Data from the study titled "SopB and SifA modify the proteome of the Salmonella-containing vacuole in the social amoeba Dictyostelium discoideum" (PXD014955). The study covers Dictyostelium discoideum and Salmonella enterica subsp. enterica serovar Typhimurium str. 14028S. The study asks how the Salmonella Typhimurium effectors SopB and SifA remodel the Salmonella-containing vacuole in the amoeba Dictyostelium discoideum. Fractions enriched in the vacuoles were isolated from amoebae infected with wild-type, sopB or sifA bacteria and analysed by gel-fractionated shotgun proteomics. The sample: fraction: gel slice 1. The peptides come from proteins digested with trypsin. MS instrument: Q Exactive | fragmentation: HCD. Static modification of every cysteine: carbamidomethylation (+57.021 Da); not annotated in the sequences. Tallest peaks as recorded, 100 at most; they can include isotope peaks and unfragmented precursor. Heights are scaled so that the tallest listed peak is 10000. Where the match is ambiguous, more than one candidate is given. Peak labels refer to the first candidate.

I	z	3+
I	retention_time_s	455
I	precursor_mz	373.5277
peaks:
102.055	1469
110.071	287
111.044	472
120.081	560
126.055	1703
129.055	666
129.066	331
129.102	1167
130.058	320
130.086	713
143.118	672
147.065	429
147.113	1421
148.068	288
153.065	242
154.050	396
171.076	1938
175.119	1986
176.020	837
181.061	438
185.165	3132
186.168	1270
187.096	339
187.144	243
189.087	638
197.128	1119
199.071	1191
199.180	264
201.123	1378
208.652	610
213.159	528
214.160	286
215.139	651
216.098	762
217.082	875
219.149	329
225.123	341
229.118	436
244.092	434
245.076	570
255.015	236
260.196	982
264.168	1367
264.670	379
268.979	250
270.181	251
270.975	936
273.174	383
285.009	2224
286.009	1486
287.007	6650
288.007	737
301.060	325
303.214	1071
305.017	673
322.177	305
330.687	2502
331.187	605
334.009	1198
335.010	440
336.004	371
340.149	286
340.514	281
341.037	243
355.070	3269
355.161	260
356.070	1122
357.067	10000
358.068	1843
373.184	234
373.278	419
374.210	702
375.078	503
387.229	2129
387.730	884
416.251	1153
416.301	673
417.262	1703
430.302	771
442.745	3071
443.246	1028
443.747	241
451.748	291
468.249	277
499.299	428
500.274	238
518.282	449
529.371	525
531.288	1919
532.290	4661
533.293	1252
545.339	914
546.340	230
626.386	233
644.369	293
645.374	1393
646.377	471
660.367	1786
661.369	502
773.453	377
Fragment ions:
mz,ion
102.055,a1
175.119,y1
189.087,a2
199.071,b2-H2O
208.652,y3^2+
217.082,b2
264.168,y4-H2O^2+
264.670,y4-H2O^2+ isotope
273.174,y4^2+
303.214,y2
322.177,y5-NH3^2+
330.687,y5^2+
331.187,y5^2+ isotope
387.229,y6^2+
387.730,y6^2+ isotope
416.301,y3
442.745,y7-H2O^2+
443.246,y7-H2O^2+ isotope
443.747,y7-H2O^2+ 2nd isotope
451.748,y7^2+
545.339,y4
546.340,y4 isotope
660.367,y5
661.369,y5 isotope
773.453,y6
Candidate: ESELDEIKR
Conf.: 99%
Modifications: none | Elemental formula: C46H79N13O19 | Precursor mass error: -0.2 ppm | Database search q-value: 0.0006 | From protein: Myosin-2 heavy chain (mhcA, P08799) | Taxon: Dictyostelium discoideum | Order not fixed by the main ion series: E1-S2